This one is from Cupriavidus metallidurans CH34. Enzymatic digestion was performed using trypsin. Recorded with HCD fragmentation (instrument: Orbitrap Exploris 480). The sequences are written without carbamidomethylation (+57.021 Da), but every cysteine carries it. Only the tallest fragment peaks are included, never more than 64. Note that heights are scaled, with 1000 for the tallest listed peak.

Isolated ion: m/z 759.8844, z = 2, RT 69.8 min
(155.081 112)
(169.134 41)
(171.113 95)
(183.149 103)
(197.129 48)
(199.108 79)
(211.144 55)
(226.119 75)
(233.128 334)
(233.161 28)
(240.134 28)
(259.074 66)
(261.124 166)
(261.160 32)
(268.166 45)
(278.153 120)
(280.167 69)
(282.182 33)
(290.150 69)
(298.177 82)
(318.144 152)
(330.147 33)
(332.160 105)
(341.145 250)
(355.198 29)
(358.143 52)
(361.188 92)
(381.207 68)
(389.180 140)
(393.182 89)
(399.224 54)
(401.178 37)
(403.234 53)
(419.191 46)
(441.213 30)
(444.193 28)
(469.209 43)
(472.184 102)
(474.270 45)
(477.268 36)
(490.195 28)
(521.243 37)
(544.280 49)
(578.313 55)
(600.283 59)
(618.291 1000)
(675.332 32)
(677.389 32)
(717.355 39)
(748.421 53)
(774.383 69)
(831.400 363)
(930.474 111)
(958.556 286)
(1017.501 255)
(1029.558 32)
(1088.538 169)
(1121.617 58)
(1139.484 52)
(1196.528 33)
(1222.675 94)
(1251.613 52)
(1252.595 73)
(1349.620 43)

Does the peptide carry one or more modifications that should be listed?
No reportable modification.

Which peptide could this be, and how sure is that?
IGPYASVGGVPQDMK (secure, 99%)

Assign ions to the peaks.
155.081 is internal GP, 169.134 is internal VP-CO, 171.113 is b2, 197.129 is internal VP, 226.119 is internal PQ, 261.124 is y2-NH3, 268.166 is b3, 278.153 is y2, 318.144 is internal GPY, 332.160 is internal PYA, 341.145 is internal PQD, 389.180 is internal GPYA, 393.182 is y3, 419.191 is internal PYAS, 472.184 is internal PQDM, 521.243 is y4, 600.283 is y5-H2O, 618.291 is y5, 717.355 is y6, 774.383 is y7, 831.400 is y8, 930.474 is y9, 1017.501 is y10, 1088.538 is y11, 1251.613 is y12
Further peaks fit a co-eluting peptide: TPVTYPIAVTTQTK, 2+, precursor 760.42. Ions: 199.108 is b2, 298.177 is b3, 399.224 is b4, 477.268 is y4, 578.313 is y5, 677.389 is y6, 748.421 is y7, 958.556 is y9, 1121.617 is y10, 1222.675 is y11